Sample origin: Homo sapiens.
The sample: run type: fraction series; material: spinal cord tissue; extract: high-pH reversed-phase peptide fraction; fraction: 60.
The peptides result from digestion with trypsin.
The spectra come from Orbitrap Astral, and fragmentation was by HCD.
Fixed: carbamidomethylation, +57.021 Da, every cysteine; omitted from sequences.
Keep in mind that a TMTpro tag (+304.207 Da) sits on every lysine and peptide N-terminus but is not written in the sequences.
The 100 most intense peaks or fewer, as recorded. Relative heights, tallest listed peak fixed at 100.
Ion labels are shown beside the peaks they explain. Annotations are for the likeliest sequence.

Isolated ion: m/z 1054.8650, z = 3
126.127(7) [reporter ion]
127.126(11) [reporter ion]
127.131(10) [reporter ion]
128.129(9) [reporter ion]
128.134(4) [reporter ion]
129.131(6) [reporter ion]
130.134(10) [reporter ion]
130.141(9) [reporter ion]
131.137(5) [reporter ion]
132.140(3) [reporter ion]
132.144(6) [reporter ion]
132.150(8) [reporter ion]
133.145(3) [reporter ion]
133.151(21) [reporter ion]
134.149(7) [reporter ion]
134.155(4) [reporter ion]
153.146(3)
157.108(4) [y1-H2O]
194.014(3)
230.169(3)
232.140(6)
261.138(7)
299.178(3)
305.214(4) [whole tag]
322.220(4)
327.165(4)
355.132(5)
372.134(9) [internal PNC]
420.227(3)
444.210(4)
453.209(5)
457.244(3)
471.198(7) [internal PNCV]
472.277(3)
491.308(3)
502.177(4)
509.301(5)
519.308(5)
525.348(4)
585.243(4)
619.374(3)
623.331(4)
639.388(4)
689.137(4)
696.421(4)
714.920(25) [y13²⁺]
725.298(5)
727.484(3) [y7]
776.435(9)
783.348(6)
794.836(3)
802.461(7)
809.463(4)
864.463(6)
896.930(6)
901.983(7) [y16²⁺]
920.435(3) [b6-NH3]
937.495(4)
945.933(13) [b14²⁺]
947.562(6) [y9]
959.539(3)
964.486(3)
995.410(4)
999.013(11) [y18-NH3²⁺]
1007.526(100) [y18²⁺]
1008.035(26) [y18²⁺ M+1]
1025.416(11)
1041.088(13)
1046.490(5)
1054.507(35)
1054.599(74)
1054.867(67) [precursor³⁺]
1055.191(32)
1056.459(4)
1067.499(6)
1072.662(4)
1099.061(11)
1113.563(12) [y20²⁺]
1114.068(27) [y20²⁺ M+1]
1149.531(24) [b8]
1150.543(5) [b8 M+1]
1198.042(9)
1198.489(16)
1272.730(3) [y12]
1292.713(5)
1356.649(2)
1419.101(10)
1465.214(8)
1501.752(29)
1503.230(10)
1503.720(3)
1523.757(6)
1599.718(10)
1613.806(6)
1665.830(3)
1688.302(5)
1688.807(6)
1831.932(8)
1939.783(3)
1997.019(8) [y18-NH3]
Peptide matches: {"SQQSSDPDPNCVDRPVEGYLAVAVVR": 0.90}
Modified residues: only the fixed ones | Monoisotopic mass: 3161.5736 Da | Explained intensity: 50% | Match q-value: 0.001 | From protein: Lactotransferrin (LTF, P02788) | Protein positions: 436-461 | Order not shown by the fragments: S1-D6, P7-D8, P9-N10, C11-D13, P15-E17, G18-Y19, L20-R26